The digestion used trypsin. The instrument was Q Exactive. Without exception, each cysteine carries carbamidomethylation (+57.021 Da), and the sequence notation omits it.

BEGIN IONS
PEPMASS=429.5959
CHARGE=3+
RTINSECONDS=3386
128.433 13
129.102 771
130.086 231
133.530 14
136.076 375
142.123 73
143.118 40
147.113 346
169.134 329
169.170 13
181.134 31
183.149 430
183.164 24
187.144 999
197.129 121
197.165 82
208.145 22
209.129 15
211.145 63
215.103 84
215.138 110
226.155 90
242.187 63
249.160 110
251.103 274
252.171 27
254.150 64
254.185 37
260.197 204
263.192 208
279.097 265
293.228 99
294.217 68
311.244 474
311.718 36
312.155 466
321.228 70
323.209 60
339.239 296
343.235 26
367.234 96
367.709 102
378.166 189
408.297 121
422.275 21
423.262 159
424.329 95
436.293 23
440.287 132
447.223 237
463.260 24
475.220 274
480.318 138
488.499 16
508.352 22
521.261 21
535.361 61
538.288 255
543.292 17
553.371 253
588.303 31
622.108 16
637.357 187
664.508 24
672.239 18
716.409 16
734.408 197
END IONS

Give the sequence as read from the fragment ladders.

From precursor m/z 429.5959 and charge 3+, the neutral mass comes to 1285.766 Da.

y ladder as read from the C-terminus, with water plus a proton (19.018) as the base:
y1 147.113: +128.095 = K
y2 260.197: +113.084 = L/I
y3 423.262: +163.065 = Y
y4 538.288: +115.026 = D
y5 637.357: +99.069 = V
y6 734.408: +97.051 = P
Last y -> MH+ (whole peptide): 552.37 = a gap, left open

Reading from the N-terminal end, the b series starts at a proton (1.007):
b2 215.138: +214.131 = perhaps L/I + T (order unknown)
b3 343.235: +128.097 = K
b4 440.287: +97.052 = P
b5 553.371: +113.084 = L/I

That gives [gap 214.131]KPLPVDYLK; these steps do not settle the rest. L = Leu or Ile.

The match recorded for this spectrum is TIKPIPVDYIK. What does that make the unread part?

214.131 = TI (calculated 214.132)
Peptide mass: 1285.765 Da (calculated).

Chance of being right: 99%
Explained peaks:
129.102	y(1)-H2O
130.086	y(1)-NH3
136.076	immonium Y
147.113	y(1)
187.144	a(2)
197.129	b(2)-H2O
215.138	b(2)
242.187	y(2)-H2O
260.197	y(2)
312.155	internal-PVD
339.239	internal-IKP
343.235	b(3)
367.709	y(6) 2+
378.166	internal-VDY
422.275	b(4)-H2O
423.262	y(3)
436.293	internal-KPIP
440.287	b(4)
475.220	internal-PVDY
521.261	y(4)-NH3
535.361	b(5)-H2O
538.288	y(4)
553.371	b(5)
588.303	internal-PVDYI
637.357	y(5)
734.408	y(6)